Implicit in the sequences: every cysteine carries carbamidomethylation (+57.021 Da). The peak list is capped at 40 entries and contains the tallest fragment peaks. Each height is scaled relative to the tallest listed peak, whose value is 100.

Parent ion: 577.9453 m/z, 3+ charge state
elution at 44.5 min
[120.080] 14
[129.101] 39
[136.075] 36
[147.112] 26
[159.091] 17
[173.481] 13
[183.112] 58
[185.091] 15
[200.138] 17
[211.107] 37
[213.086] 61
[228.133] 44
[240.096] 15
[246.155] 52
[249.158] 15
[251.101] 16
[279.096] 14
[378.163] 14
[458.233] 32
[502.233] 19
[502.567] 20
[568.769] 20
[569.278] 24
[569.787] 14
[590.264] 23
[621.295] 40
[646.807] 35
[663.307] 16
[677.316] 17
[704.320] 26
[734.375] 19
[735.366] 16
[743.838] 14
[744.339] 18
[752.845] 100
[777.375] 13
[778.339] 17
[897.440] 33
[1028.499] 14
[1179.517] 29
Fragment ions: y1 +K at 147.112 | y5 at 663.307 | y6 +D at 778.339 | y10 at 1179.517 | y10 2+ at 590.264 | y11 2+ +I at 646.807 | y12 2+ +D at 704.320 | y13 2+ +P at 752.845 | y13 3+ at 502.233 | b2 +LN at 228.133 | y1-H2O at 129.101 | y13-H2O 2+ at 743.838 | y13-NH3 2+ at 744.339 | b2-NH3 at 211.107 | a2 at 200.138 | internal PD-CO at 185.091 | internal PD at 213.086 | immonium W at 159.091 | y13 3+ 13C at 502.567
Top candidate: LNPDIGTDKDSENWK (firm, 99%)
Modified residues: none
Share of listed intensity explained: 54%
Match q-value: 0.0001
Protein match: L-lactate dehydrogenase (ROHU_026592, A0A498MKB6)
Protein positions: 215-229
Organism: Labeo rohita

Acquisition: This sample is of Labeo rohita origin. Experimental condition: material: intestine tissue; treatment: vehicle (PBS injection); time: 48 hours post infection. Digestion of the proteins employed trypsin. The measurements used Orbitrap Fusion as the mass spectrometer and HCD for fragmentation.